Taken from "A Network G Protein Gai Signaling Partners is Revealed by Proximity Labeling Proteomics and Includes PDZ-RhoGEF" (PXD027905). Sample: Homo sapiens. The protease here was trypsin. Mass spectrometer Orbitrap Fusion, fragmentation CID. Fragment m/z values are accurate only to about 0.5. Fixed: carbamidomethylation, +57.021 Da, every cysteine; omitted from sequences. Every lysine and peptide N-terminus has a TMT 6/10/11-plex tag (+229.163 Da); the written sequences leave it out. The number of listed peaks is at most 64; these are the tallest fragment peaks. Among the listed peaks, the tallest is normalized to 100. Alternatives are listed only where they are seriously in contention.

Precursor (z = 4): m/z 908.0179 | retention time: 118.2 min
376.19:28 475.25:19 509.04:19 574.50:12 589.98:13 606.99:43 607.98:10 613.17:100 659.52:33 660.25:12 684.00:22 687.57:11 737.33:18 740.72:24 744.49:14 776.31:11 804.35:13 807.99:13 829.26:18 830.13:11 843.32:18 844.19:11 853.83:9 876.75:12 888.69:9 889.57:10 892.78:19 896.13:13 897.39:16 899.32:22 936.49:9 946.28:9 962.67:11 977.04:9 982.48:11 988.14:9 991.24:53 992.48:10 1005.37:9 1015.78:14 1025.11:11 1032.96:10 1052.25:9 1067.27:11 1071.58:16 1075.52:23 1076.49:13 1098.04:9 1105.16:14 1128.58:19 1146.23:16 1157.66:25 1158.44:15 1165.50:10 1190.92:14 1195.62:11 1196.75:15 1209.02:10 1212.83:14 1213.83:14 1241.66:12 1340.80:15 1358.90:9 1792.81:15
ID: SNPSEVVEFTTCPDKPGIPVKPSVK (0.99)
Molecular formula: C152[13C]16H274N34[15N]4O47S
Mass error: +1.9 ppm
Cleavages seen: 13 of 24
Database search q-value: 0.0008
Species: Homo sapiens
Order taken from the database: S1-E5, V7-E8, F9-T11, P16-I18, P19-V20, P22-S23
Labelled peaks:
376.19,y(1) +K
475.25,y(2) +V
659.52,y(4) +PS
509.04,y(5)++ +K
1212.83,y(7) +PV
606.99,y(7)++
740.72,y(10)++ +PGI
977.04,y(12)++ +DK
1025.11,y(13)++ +P
684.00,y(13)+++
737.33,y(14)+++ +C
853.83,y(17)+++ +FTT
962.67,y(20)+++ +VVE
744.49,b(5)
843.32,b(6) +V
1071.58,b(8) +VE
1792.81,b(14)
897.39,b(14)++
1075.52,b(15)++ +K
1209.02,b(18)++ +PGI
991.24,b(21)+++ +PVK
1105.16,y(14)++ or y(24)+++
844.19,b(6) 13C